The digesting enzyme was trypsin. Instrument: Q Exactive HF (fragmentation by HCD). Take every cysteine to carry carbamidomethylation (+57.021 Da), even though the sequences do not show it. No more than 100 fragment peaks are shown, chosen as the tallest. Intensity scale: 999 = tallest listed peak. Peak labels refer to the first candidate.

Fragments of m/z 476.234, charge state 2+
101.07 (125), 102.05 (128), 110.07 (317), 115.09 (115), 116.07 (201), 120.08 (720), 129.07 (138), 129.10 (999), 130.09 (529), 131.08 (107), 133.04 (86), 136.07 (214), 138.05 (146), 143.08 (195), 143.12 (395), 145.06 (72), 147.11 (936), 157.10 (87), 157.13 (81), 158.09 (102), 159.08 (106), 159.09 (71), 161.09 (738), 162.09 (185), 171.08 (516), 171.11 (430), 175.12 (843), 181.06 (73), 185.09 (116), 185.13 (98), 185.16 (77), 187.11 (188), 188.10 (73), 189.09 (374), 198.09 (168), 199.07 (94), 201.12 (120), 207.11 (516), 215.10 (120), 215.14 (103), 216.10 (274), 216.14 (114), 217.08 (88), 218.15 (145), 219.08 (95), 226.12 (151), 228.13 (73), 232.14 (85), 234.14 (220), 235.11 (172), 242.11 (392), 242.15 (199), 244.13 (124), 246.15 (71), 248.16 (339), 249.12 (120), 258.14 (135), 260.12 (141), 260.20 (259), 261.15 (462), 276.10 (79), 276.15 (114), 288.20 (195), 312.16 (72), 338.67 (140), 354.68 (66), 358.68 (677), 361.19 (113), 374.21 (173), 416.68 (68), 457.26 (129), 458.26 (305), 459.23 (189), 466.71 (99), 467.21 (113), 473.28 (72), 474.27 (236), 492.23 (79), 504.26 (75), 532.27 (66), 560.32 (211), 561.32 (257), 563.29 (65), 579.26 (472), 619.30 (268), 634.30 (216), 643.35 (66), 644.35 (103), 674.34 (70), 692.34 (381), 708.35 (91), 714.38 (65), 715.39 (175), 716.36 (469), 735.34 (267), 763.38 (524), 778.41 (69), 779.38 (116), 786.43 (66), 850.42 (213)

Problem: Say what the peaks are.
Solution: {"129.10": "y1-H2O+", "147.11": "y1+", "161.09": "a2+", "130.09": "y1-NH3+", "763.38": "y7+", "171.08": "b2-H2O+", "579.26": "y5+", "242.11": "b3-H2O+", "692.34": "y6+", "189.09": "b2+", "248.16": "y2+", "850.42": "y8+", "260.12": "b3+", "102.05": "immonium E", "492.23": "y4+", "674.34": "y6-H2O+"}

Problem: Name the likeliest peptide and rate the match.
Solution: TSALSDETK (prob. 99%)